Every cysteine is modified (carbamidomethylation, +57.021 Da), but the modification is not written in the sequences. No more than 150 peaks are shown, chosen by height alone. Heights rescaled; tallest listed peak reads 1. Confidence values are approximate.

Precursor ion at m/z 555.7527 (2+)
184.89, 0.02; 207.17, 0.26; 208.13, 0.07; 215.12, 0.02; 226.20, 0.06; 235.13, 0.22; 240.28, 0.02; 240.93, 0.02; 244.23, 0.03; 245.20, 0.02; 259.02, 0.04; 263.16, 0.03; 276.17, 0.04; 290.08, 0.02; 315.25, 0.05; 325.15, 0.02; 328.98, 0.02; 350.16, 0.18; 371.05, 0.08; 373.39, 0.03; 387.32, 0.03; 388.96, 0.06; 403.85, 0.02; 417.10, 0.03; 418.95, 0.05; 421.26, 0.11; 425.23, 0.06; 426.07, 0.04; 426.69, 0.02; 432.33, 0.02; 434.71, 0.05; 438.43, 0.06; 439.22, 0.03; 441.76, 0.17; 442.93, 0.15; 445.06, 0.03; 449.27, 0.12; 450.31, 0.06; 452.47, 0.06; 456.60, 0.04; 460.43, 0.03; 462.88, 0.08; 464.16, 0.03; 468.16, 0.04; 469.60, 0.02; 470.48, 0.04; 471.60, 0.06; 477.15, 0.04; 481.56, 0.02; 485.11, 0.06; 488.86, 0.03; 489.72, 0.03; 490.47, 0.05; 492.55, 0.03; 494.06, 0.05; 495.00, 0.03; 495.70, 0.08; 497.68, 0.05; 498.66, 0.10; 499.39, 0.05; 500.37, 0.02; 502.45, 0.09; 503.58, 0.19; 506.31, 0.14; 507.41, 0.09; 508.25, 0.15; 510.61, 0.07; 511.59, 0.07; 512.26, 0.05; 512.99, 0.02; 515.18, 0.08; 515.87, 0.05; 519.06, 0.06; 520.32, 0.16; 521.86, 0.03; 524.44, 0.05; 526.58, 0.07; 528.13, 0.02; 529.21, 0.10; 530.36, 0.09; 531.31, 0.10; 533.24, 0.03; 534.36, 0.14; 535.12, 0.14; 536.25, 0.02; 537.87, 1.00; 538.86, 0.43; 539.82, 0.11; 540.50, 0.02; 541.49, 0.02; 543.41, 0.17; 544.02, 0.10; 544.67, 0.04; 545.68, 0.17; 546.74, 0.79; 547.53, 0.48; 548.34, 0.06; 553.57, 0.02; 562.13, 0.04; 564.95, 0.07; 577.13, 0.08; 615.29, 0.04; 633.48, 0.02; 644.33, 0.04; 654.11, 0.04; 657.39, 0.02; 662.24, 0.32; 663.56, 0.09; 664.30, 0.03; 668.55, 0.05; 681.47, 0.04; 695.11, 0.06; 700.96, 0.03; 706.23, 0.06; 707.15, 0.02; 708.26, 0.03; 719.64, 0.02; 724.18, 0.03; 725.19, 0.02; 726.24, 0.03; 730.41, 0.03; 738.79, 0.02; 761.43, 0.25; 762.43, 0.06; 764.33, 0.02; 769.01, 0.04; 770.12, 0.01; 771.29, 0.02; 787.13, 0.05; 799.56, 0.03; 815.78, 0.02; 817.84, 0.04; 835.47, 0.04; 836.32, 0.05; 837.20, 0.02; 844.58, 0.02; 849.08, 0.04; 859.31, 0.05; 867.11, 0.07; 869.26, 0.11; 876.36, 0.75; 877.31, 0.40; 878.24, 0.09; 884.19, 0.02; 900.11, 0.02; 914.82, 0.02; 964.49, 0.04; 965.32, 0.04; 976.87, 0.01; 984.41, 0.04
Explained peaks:
207.17: a2
235.13: b2
276.17: y2
350.16: b3
421.26: a4
449.27: b4
534.36: y4
546.74: prec-H2O^2
644.33: y5-H2O
662.24: y5
706.23: b6
707.15: b6 iso1
761.43: y6
762.43: y6 iso1
876.36: y7
877.31: y7 iso1
964.49: b8
Ranking:
- SFDVQEEEK - 99%
Modifications: none; Theoretical neutral mass: 1109.4877 Da; Error: +2.8 ppm; Intensity explained: 31%; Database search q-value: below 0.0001; Neutral mass: 1109.491 Da

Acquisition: Derived from Eubacterium limosum. Conditions of this sample: strain: ATCC 8486; genome: CP019962.1; material: cells; treatment: gamma-butyrobetaine as growth substrate; dose: 50 mM; medium: defined anaerobic low salt medium. Peptides were generated by digestion with trypsin. Note that the instrument was Orbitrap Fusion. MS2 resolution: low (0.5 m/z tolerance).